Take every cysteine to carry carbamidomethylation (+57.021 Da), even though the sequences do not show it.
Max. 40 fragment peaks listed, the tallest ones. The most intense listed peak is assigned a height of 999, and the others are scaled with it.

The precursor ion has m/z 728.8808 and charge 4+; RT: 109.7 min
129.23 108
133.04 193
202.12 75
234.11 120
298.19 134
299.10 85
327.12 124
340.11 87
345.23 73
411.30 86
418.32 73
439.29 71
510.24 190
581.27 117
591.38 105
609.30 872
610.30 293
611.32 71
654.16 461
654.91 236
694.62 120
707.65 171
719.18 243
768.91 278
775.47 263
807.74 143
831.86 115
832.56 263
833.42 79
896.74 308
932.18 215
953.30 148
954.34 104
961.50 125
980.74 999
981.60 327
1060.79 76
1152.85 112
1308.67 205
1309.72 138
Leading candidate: [Acetyl]-HCVAVPSCPAELLKPIHEITAEAISK
Estimated probability: 80%
Neutral mass: 2911.494 Da
Interpreted peaks:
234.11 → y2
340.11 → b2
418.32 → y4
439.29 → b3
510.24 → b4
581.27 → a5
609.30 → b5
610.30 → b5+i
654.16 → y18^3
654.91 → y12^2
694.62 → b18^3
707.65 → y19^3
719.18 → y13^2
768.91 → y21^3
775.47 → y14^2
831.86 → y15^2
896.74 → y16^2
932.18 → y17^2
953.30 → b8
954.34 → b8+i
961.50 → y9
980.74 → y18^2
1060.79 → y19^2
1152.85 → y21^2
1308.67 → y12
1309.72 → y12+i

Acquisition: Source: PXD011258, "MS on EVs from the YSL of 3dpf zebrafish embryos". The sample was prepared from Danio rerio. Sample conditions: material: extracellular vesicles. Digest: trypsin. Precursors were fragmented using HCD; instrument: LTQ Orbitrap. MS2 resolution: low (0.5 m/z tolerance).